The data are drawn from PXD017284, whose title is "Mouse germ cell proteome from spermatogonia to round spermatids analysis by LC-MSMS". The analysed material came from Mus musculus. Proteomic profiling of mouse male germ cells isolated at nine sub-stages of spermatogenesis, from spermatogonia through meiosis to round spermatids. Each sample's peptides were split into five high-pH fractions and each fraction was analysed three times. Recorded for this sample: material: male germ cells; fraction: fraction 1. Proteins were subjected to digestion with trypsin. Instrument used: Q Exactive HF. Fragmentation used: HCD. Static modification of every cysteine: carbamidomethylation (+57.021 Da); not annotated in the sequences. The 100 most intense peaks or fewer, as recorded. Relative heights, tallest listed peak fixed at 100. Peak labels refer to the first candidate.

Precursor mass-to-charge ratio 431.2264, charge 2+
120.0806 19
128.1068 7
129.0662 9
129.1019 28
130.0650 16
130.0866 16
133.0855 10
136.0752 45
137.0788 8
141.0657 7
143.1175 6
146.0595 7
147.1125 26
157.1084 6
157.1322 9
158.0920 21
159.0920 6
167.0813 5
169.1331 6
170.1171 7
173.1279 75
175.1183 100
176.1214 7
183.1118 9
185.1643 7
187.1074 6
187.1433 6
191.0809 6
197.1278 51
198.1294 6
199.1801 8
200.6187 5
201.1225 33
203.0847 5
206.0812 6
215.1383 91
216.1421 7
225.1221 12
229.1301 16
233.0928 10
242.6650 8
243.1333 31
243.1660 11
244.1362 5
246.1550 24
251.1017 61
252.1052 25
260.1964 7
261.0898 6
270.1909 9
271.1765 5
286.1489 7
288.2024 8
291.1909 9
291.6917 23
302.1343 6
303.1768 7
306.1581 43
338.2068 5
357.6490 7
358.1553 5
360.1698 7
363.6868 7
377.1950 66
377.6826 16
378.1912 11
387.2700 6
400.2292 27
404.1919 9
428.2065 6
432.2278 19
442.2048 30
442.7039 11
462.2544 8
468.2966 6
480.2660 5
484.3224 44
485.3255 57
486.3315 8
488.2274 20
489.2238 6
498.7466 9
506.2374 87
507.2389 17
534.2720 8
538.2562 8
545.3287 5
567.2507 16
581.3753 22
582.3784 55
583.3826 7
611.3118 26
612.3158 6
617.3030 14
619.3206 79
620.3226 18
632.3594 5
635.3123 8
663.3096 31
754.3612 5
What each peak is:
y1 175.1183
y2 246.1550
y3 377.1950
y4 506.2374
y5 619.3206
b2 243.1333
y1-H2O 157.1084
y1-NH3 158.0920
y2-NH3 229.1301
y3-NH3 360.1698
y4-H2O 488.2274
b2-H2O 225.1221
b3-H2O 338.2068
a2 215.1383
y1 iso1 176.1214
a2 iso1 216.1421
b2 iso1 244.1362
y4 iso1 507.2389
y5 iso1 620.3226
Candidates, best first:
1) ELLEMAR, 0.99
PTMs: none
Elemental formula: C36H64N10O12S
Theoretical neutral mass: 860.4426 Da
Error: -5.0 ppm
Bond coverage: 5 of 6
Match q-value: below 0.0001
From protein: Interferon regulatory factor 3 (Irf3, P70671)
Location: 367-373
Taxon: Mus musculus
Residues whose order the peaks leave open: E1-L2